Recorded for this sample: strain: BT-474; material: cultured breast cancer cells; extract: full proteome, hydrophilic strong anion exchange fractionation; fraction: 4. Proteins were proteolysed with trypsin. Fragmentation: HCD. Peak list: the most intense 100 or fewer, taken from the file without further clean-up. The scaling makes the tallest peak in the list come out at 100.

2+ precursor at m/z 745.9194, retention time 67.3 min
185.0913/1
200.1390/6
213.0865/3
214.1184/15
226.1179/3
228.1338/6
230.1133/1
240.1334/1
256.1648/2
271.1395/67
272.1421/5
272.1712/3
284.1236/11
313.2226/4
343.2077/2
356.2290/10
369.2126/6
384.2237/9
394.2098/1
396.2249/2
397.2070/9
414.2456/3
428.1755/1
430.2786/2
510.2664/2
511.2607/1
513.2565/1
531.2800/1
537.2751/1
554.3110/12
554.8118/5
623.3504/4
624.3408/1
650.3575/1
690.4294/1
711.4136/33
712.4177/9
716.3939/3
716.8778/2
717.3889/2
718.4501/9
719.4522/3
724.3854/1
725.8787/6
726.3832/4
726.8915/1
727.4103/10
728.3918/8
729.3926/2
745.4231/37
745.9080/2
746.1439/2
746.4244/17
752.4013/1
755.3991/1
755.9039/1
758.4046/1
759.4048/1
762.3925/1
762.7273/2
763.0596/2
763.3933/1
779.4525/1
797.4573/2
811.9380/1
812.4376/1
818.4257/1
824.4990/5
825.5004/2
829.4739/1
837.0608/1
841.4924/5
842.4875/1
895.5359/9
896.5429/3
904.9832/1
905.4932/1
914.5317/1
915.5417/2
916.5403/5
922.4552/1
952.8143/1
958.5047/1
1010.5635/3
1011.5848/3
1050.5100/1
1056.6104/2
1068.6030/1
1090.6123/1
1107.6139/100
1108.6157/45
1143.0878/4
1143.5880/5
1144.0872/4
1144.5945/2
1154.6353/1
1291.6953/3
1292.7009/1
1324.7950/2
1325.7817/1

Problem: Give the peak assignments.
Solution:
272.1712,y2 +PR
343.2077,y3 +A
414.2456,y4 +A
711.4136,y7 +PTV
824.4990,y8 +L
895.5359,y9 +A
1010.5635,y10 +D
1107.6139,y11 +P
554.3110,y11^2+
214.1184,b2 +[Carbamyl]-LG
271.1395,b3 +G
384.2237,b4 +I
356.2290,a4
185.0913,PD-28 internal
213.0865,PD internal
228.1338,GGI internal
240.1334,AAP internal
284.1236,PDA internal
369.2126,PTVA internal
397.2070,IPDA internal
272.1421,b3 M+1
554.8118,y11^2+ M+1
712.4177,y7 M+1
825.5004,y8 M+1
896.5429,y9 M+1
1108.6157,y11 M+1

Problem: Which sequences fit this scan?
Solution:
  [Carbamyl]-LGGIPDALPTVAAPR (prob. 99%)